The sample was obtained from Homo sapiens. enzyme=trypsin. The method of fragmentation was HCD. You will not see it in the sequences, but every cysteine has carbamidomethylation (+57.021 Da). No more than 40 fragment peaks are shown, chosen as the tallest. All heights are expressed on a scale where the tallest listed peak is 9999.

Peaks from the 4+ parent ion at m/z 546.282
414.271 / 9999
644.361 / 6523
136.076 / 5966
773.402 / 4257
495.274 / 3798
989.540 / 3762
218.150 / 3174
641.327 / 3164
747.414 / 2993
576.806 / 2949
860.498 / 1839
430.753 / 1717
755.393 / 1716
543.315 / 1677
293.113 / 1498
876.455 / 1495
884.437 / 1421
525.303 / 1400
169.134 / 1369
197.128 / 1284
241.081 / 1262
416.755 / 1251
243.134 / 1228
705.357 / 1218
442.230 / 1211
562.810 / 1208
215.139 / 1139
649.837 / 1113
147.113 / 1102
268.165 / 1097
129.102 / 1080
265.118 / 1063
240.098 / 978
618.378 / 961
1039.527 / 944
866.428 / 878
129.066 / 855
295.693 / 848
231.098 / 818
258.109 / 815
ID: KRAYVEIEYEQETEPVAK
Probability: 99%
Alternative assignments: n/a
Molecular formula: C97H152N24O33; Calculated monoisotopic mass: 2181.0954 Da; Explained intensity: 88%; Bonds covered: 12 of 17
Annotation:
129.102 y1-H2O
136.076 Y immonium
147.113 y1
169.134 PV-CO internal
197.128 PV internal
215.139 EI-CO internal
218.150 y2
231.098 ET internal
240.098 EQ-H2O internal
243.134 EI internal
258.109 EQ internal
265.118 EY-CO internal
268.165 PVA internal
293.113 EY internal
414.271 y4
430.753 b7++
442.230 y8-H2O++
495.274 b8++
525.303 y5-H2O
543.315 y5
576.806 b9++
618.378 b5
641.327 b10++
644.361 y6
705.357 b11++
747.414 b6
755.393 y7-H2O
773.402 y7
860.498 b7
884.437 y8-NH3
989.540 b8